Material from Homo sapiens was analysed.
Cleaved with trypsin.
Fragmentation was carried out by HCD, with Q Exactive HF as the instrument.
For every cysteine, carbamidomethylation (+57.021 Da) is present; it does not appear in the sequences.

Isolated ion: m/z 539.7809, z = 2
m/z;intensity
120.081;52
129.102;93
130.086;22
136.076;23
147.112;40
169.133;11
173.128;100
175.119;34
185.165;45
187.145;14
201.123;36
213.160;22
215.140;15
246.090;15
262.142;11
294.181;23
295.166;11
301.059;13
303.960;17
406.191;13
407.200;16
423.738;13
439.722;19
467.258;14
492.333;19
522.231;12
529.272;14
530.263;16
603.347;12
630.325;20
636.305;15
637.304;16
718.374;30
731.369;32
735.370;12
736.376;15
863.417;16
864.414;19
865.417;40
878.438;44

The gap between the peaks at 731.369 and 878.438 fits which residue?
With a residue mass of 147.068, phenylalanine (F) matches the gap of 147.069.

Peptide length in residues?
Peptide length = 10 residues.

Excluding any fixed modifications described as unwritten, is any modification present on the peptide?
No, there is none to report.

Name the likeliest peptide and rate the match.
SLFTTHSSAK - 99%

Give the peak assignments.
147.112	y1
529.272	y5
630.325	y6
731.369	y7
878.438	y8
439.722	y8++
201.123	b2
129.102	y1-H2O
130.086	y1-NH3
173.128	a2
120.081	immonium F

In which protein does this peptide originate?
Replication termination factor 2 (RTF2, Q9BY42), residues 280 to 289.

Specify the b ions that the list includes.
b2.

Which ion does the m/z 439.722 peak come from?
The peak at m/z 439.722 is y8++: the last 8 residues (FTTHSSAK), charge 2+.

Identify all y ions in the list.
y1, y5, y6, y7 and y8.